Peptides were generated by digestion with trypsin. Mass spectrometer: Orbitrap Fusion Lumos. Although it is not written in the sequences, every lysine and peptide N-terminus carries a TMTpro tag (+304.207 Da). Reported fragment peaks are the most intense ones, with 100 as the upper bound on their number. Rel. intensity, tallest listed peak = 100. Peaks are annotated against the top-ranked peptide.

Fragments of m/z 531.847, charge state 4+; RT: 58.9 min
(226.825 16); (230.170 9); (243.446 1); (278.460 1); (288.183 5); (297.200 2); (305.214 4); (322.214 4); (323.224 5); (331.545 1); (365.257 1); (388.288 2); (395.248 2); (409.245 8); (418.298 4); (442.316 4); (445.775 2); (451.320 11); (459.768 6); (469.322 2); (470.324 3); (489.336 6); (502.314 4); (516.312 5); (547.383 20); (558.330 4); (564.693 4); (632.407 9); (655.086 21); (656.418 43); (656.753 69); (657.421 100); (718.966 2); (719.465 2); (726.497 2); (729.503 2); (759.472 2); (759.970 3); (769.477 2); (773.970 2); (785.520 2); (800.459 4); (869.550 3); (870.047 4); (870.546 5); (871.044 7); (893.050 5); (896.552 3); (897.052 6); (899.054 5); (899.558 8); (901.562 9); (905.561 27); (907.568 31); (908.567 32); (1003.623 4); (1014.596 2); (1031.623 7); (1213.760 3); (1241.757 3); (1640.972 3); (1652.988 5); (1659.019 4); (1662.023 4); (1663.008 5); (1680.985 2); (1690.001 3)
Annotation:
451.320 → y1 +K
442.316 → y2(2+) +K
547.383 → y4(2+) +PL
365.257 → y4(3+)
718.966 → y7(2+) +ETL
288.183 → b2(2+) +NR
409.245 → b4(2+) +LE
459.768 → b5(2+) +T
1031.623 → b6 +L
516.312 → b6(2+)
1241.757 → b8 +PL
558.330 → b2-NH3
800.459 → b4-NH3
1014.596 → b6-NH3
1003.623 → a6
1213.760 → a8
305.214 → tag ion
719.465 → y7(2+) 13C
Best match: NRLETLPLKK 0.90
PTMs: only the fixed ones; Molecular formula: C78[13C]21H173N19[15N]6O24; Monoisotopic mass: 2123.3612 Da; Share of listed intensity explained: 16%; Cleavages seen: 7 of 9; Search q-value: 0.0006